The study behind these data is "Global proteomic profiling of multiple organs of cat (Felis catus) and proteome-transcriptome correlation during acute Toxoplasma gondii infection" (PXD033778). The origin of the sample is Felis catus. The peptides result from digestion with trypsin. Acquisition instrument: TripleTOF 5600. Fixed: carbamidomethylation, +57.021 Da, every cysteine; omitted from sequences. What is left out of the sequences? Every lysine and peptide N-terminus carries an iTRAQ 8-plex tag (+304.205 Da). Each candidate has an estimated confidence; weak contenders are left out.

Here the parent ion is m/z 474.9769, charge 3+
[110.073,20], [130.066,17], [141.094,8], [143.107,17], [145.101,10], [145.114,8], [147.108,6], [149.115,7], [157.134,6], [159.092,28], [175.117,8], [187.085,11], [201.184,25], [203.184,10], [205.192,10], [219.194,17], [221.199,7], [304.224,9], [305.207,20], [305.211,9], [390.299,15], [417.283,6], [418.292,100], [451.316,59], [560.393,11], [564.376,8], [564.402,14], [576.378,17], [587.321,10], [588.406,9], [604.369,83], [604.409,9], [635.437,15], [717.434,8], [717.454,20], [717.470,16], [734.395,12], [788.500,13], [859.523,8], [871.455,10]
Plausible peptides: {"LWLAALK": "confident, 99%"}
Molecular formula: C55[13C]14H115N15[15N]2O14; Error: -9.2 ppm; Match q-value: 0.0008; Organism: Felis catus; Precursor neutral mass: 1421.909 Da
Fragment matches: imm(W) (159.092), whole tag (305.211), a1 (390.299), b1 (418.292), y1 (451.316), y2 (564.402), a2 (576.378), b2 (604.369), y3 (635.437), b3 (717.454), b4 (788.500), b5 (859.523)